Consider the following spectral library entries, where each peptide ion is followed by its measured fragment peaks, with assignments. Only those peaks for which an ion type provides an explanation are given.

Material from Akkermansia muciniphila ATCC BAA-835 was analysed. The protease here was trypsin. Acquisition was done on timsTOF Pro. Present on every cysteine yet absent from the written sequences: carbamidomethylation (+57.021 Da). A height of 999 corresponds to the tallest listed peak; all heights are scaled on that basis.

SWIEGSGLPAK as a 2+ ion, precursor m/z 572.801
m=246.125;h=318 a2, m=274.119;h=526 b2, m=297.193;h=11 y3-18, m=300.169;h=19 internal-WI, m=315.202;h=310 y3, m=369.195;h=12 b3-18, m=387.201;h=143 b3, m=428.291;h=30 y4, m=436.244;h=29 y9^2, m=485.307;h=88 y5,
m=516.244;h=91 b4, m=563.796;h=32 parent-18^2, m=629.358;h=686 y7, m=642.287;h=13 b6-18, m=689.323;h=33 a7, m=717.317;h=13 b7, m=740.393;h=113 y8-18, m=758.402;h=999 y8, m=802.410;h=17 a8, m=812.391;h=21 b8-18,
m=830.408;h=40 b8, m=853.474;h=74 y9-18, m=871.487;h=959 y9, m=1057.569;h=126 y10, m=1144.597;h=94 parent
Assignment confidence: 99%

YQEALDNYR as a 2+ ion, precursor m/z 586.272
m=264.135;h=36 a2, m=275.105;h=36 b2-17, m=292.130;h=238 b2, m=321.150;h=21 y2-17, m=329.144;h=13 internal-QEA, m=338.181;h=19 y2, m=340.677;h=13 y5^2, m=343.159;h=12 internal-LDN, m=376.194;h=16 y6^2, m=404.144;h=36 b3-17,
m=421.171;h=160 b3, m=435.198;h=16 y3-17, m=452.223;h=167 y3, m=475.180;h=26 b4-17, m=492.207;h=56 b4, m=550.229;h=19 y4-17, m=567.251;h=250 y4, m=577.260;h=34 parent-18^2, m=588.268;h=12 b5-17, m=605.293;h=28 b5,
m=663.311;h=17 y5-17, m=680.336;h=308 y5, m=734.350;h=13 y6-17, m=751.370;h=480 y6, m=862.399;h=88 y7-18, m=880.413;h=999 y7, m=990.462;h=233 y8-18, m=991.442;h=172 y8-17, m=1008.478;h=125 y8, m=1171.539;h=190 parent
Assignment confidence: 99%